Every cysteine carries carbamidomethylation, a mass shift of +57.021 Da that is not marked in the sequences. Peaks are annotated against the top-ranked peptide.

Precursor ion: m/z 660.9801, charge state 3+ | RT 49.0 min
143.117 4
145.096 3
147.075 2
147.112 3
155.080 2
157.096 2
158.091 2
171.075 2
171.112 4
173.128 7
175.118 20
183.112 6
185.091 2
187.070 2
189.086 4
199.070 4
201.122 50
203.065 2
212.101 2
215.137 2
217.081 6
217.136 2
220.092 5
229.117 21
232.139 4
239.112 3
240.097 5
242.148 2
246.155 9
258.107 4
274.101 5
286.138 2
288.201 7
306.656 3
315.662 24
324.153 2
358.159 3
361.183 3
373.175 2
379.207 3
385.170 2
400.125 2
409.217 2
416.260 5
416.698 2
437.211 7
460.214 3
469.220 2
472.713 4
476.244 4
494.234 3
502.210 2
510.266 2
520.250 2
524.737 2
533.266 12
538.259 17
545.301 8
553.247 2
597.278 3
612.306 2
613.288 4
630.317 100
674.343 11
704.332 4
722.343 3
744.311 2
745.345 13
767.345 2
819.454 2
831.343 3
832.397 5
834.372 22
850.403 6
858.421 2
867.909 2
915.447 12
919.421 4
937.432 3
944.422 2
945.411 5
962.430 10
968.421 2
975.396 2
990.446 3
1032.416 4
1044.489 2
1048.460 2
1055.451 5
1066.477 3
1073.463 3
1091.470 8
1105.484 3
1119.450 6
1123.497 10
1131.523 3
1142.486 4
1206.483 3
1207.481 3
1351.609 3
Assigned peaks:
- 175.12: y1
- 246.16: y2
- 476.24: y4
- 533.27: y5
- 630.32: y6
- 315.66: y6++
- 745.35: y7
- 373.18: y7++
- 858.42: y8
- 915.45: y9
- 1044.49: y10
- 1131.52: y11
- 229.12: b2
- 437.21: b4
- 538.26: b5
- 722.34: b7
- 850.40: b8
- 937.43: b9
- 469.22: b9++
- 1066.48: b10
- 1123.50: b11
- 1351.61: b13
- 158.09: y1-NH3
- 612.31: y6-H2O
- 613.29: y6-NH3
- 306.66: y6-H2O++
- 867.91: y17-H2O++
- 520.25: b5-H2O
- 704.33: b7-H2O
- 832.40: b8-H2O
- 416.70: b8-H2O++
- 919.42: b9-H2O
- 460.21: b9-H2O++
- 1048.46: b10-H2O
- 524.74: b10-H2O++
- 1105.48: b11-H2O
- 553.25: b11-H2O++
- 201.12: a2
- 409.22: a4
- 510.27: a5
- 143.12: int(GL-CO)
- 155.08: int(PG)
- 157.10: int(PS-CO)
- 171.11: int(GL)
- 185.09: int(PS)
- 187.07: int(EG)
- 189.09: int(SE-CO)
- 199.07: int(SE-H2O)
- 217.08: int(SE)
- 239.11: int(HT)
- 274.10: int(SEG)
- 286.14: int(TPS)
- 385.17: int(PGTE)
Best hit: DLAHTPSQSEGLDPGTEAR (0.99)
PTMs: none
Matched intensity: 68%
Protein match: Cyclin-K (CCNK, A0A671V1P5)
Protein positions: 46-64
Species: Sparus aurata
Observed mass: 1979.918 Da
Order not shown by the fragments: D1-L2, A3-H4, P6-S7, T16-E17
Apparently also in the isolation window: ISSGGSSM(ox)SMFGR, 2+, precursor 660.29. Ions: y2 232.14, y3 379.21, y5 597.28, y6 744.31, y7 831.34, y9 975.40, y10 1032.42, y11 1119.45, y12 1206.48

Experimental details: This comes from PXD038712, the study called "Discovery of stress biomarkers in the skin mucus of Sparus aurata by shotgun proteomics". Material from Sparus aurata was analysed. Sample conditions: material: skin mucus; treatment: hypoxia. enzyme=trypsin. These spectra were measured on Q Exactive.